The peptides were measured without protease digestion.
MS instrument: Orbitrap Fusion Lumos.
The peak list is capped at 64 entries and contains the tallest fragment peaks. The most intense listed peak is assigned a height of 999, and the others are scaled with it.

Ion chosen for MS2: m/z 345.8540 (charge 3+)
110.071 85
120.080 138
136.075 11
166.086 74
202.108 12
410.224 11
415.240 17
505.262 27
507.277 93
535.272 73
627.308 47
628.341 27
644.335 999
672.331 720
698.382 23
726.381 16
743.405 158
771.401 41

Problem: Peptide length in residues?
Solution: 9 residues.

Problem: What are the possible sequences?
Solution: HGRSPHVVF, highly likely

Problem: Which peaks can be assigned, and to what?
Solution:
166.086  y1
535.272  b5
672.331  b6
771.401  b7
507.277  a5
644.335  a6
743.405  a7
110.071  imm H
120.080  imm F

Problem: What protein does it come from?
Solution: Obscurin-like protein 1 (OBSL1, O75147, Homo sapiens), residues 598 to 606.

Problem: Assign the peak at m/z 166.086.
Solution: The peak at m/z 166.086 belongs to y1, i.e. the last residue (F), charge 1+.